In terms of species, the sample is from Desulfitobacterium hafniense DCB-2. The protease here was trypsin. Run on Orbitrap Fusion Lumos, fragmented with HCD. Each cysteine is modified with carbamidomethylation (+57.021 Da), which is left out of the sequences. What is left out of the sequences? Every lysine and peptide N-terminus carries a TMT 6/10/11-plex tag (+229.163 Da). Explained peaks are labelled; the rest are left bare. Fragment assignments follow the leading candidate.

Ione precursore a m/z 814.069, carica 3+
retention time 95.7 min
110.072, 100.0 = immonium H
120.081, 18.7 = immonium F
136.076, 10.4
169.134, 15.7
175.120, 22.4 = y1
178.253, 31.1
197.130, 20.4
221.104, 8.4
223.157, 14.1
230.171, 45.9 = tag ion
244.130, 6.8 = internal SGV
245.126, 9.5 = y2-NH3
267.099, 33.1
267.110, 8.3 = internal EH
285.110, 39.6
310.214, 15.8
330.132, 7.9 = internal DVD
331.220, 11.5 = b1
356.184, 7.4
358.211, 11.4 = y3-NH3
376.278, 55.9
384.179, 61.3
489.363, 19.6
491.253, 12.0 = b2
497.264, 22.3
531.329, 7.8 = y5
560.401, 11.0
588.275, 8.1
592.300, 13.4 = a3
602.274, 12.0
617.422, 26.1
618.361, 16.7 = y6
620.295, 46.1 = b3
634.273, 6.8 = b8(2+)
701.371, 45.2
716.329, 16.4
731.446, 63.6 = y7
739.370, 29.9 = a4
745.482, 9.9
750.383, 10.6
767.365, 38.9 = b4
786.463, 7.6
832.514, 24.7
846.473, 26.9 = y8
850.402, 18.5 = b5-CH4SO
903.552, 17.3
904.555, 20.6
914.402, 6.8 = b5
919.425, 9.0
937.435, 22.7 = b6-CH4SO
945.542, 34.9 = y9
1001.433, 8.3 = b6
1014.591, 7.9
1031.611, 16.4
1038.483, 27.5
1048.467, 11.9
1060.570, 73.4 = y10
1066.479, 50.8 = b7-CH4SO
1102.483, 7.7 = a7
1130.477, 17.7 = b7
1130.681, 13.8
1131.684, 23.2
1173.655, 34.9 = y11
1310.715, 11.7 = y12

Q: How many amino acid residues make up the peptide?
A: It contains 19 residues.

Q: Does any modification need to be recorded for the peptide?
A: Yes. What should be reported: oxidation on M5.

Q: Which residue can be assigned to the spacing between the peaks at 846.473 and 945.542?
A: The difference is 99.069, which corresponds to valine (V), residue mass 99.068.

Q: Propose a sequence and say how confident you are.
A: TCEFM(ox)SEHIDVDISGVLSR - 99%

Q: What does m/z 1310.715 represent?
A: The ion at m/z 1310.715 is y12, corresponding to the last 12 residues (HIDVDISGVLSR), charge 1+.